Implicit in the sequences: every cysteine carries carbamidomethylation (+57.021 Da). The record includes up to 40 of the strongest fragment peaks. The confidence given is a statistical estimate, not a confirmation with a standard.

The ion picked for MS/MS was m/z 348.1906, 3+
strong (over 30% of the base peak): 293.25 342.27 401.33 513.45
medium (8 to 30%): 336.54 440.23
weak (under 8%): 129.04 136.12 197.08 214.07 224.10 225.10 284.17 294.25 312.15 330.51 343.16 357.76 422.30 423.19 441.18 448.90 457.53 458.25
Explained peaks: 422.30 y3 +KFK; 293.25 y4++ +Y; 357.76 y5++ +E; 401.33 y6++ +S; 458.25 b4; 129.04 y1-H2O; 225.10 b2-NH3; 312.15 b3-NH3; 342.27 precursor-H2O+++; 423.19 y3 isotope
Rank 1: QISEYKFK
Estimated probability: 99%
Modifications: none
Precursor error: +0.5 ppm
Share of listed intensity explained: 66%
Organism: Mus musculus
Precursor neutral mass: 1041.550 Da

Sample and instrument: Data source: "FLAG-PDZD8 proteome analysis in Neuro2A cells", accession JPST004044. Source organism: Mus musculus. Conditions of this sample: strain: Neuro2A; material: cells; extract: FLAG immunoprecipitate. The protease here was trypsin. MS used: LTQ Orbitrap. Fragments were measured at unit resolution, so match them within 0.5 m/z.